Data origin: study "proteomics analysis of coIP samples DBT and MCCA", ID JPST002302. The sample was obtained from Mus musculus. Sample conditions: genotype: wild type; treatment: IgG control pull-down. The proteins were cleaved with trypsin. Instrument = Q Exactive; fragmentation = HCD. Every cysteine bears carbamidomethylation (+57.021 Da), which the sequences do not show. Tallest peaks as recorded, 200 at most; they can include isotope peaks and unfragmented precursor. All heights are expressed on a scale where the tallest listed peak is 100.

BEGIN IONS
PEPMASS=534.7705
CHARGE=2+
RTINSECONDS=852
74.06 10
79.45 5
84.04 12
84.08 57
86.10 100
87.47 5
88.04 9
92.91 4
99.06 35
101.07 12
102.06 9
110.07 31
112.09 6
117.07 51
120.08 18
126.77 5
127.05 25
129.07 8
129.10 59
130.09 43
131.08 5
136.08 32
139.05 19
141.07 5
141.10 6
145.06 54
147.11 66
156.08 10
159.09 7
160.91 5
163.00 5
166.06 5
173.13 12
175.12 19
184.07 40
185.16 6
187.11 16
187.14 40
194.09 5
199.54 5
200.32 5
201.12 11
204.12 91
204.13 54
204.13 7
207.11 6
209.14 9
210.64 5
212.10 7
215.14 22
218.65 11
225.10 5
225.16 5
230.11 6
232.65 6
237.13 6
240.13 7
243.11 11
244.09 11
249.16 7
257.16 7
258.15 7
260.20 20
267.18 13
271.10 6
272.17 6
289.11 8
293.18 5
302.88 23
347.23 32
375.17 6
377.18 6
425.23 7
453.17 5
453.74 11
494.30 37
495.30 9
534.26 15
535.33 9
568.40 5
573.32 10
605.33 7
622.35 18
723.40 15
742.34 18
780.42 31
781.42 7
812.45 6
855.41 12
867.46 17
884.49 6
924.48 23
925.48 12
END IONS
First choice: GSGSGTQFSLK
Confidence: near certain, 99%
Other possibilities: none close
Modifications: none
Formula: C45H73N13O17
Calculated mass: 1067.5247 Da
Precursor error: +1.6 ppm
Share of listed intensity explained: 54%
Bond coverage: 9 of 10
Neutral mass: 1067.526 Da
Cleavage: one end was not made by the enzyme
Fragment ions:
74.06	Imm-T
84.04	Imm-Q-NH3
84.08	Imm-K-NH3
86.10	Imm-L/I
101.07	Imm-Q
117.07	a2
120.08	Imm-F
127.05	b2-H2O
129.10	y1-H2O
130.09	y1-NH3
145.06	b2
147.11	y1
173.13	internal-SL-CO
184.07	b3-H2O
201.12	internal-SL
212.10	internal-TQ-H2O
230.11	internal-TQ
260.20	y2
271.10	b4-H2O
289.11	b4
347.23	y3
377.18	internal-TQF
425.23	y8-H2O^2
453.74	y9-H2O^2
494.30	y4
495.30	y4 13C
605.33	y5-NH3
622.35	y5
723.40	y6
780.42	y7
781.42	y7 13C
867.46	y8
924.48	y9
925.48	y9 13C